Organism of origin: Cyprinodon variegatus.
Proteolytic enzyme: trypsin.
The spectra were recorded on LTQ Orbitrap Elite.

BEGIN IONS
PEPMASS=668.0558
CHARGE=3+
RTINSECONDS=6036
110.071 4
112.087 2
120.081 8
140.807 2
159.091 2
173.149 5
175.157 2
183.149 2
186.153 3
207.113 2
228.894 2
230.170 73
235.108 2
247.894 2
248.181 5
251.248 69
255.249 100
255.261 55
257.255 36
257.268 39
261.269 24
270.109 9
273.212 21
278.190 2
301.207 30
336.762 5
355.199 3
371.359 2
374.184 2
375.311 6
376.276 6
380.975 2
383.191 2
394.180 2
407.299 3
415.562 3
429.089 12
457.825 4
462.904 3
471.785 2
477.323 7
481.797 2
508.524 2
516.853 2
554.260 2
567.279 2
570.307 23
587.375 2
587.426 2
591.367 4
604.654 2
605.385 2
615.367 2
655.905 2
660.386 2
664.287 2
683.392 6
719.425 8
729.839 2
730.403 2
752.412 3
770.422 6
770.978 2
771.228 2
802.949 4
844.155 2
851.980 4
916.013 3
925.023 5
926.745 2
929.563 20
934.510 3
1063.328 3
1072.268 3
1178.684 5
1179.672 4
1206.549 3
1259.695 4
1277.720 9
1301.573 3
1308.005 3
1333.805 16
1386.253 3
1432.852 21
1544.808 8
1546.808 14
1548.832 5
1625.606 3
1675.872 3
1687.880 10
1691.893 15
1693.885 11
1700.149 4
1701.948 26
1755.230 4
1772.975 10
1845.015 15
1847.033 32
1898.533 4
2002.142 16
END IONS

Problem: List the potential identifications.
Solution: [TMT6plex]-APGDISFRPLNQTK[TMT6plex] - 99%

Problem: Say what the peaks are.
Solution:
  376.276 y1
  477.323 y2
  605.385 y3
  719.425 y4
  929.563 y6
  660.386 y9²⁺
  1432.852 y10
  802.949 y12²⁺
  1701.948 y13
  301.207 b1
  570.307 b4
  683.392 b5
  770.422 b6
  587.375 y3-H2O
  752.412 b6-H2O
  273.212 a1
  2002.142 prec
  270.109 int(PGD)
  383.191 int(PGDI)
  112.087 imm(R-NH3)
  120.081 imm(F)
  230.170 tag ion

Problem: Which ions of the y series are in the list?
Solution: y1, y2, y3, y4, y6, y9, y10, y12 and y13.

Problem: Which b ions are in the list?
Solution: b1, b4, b5 and b6.